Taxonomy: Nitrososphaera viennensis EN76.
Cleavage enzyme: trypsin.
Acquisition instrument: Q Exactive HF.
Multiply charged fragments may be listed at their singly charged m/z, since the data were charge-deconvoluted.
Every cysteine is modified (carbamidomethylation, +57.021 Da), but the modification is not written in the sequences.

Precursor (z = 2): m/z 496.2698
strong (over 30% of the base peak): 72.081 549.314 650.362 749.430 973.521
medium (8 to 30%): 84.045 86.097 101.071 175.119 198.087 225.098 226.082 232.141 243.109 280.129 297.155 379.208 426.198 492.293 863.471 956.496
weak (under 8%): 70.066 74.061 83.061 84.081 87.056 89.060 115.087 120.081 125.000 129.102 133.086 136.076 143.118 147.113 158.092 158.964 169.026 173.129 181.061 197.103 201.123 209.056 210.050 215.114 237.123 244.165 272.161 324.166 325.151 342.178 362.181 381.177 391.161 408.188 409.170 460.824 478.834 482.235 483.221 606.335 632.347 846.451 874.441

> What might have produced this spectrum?
  QNVTGIFGR: high

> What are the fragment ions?
650.36 [y6], 549.31 [y5], 72.08 [immonium V], 749.43 [y7], 379.21 [y3], 225.10 [b2-H2O], 86.10 [immonium L/I], 243.11 [b2], 101.07 [a1], 226.08 [b2-NH3], 863.47 [y8], 84.05 [immonium Q-NH3], 232.14 [y2], 492.29 [y4], 426.20 [b4-NH3], 175.12 [y1], 201.12 [int. VT], 325.15 [b3-NH3], 120.08 [immonium F], 324.17 [b3-H2O], 362.18 [y3-NH3], 632.35 [y6-H2O], 342.18 [b3], 158.09 [y1-NH3], 215.11 [a2], 74.06 [immonium T], 173.13 [int. VT-CO], 87.06 [immonium N], 483.22 [b5-NH3], 482.24 [b5-H2O], 846.45 [y8-NH3], 272.16 [int. TGI]

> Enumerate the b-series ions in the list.
b2 and b3.

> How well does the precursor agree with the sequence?
Expected m/z 496.2696; deviation +0.4 ppm.

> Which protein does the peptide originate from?
Uncharacterized protein (NVIE_015230, A0A060HJS5), residues 68 to 76.

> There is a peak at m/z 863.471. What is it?
Peak at m/z 863.471, assigned y8: the last 8 residues (NVTGIFGR), charge 1+.